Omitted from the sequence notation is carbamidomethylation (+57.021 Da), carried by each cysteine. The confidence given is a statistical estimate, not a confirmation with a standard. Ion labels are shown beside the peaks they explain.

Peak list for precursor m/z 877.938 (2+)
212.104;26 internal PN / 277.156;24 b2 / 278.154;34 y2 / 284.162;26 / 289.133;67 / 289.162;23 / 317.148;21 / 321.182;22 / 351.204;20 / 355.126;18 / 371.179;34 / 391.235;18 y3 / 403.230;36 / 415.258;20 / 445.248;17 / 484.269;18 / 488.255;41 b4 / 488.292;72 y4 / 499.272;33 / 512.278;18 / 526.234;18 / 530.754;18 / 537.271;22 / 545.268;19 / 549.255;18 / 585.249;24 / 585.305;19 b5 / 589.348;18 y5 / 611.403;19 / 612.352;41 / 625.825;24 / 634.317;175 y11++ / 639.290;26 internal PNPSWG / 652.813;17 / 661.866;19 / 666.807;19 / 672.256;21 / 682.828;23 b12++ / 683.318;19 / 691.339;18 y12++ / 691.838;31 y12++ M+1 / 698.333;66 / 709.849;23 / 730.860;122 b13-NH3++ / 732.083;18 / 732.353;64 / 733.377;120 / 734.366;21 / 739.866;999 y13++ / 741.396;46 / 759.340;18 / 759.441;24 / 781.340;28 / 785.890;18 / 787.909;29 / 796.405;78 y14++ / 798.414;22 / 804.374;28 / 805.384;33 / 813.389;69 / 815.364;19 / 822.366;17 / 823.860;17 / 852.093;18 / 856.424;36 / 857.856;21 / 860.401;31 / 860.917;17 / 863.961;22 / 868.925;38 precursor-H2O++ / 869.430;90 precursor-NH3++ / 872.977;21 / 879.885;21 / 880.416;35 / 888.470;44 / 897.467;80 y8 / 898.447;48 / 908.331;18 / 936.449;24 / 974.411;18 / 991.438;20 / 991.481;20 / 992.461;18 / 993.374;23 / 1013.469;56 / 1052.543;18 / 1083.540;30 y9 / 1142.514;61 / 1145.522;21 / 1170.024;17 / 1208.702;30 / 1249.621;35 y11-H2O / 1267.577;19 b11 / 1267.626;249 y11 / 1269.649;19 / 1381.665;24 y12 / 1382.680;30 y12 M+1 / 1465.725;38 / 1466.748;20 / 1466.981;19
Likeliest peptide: YLPNPSWGNHTPIMK
How sure: 0.99
Share of listed intensity explained: 52%
Bond coverage: 11 of 14
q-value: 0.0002
Neutral mass: 1753.861 Da
Cleavage: one end was not made by the enzyme

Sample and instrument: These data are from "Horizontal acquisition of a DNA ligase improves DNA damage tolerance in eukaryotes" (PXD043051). The origin of the sample is Adineta vaga. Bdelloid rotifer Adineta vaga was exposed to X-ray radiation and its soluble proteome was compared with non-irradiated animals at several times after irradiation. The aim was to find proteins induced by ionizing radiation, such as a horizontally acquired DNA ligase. Sample conditions: material: whole animal soluble protein extract. Cleaved with trypsin. The instrument used was timsTOF Pro.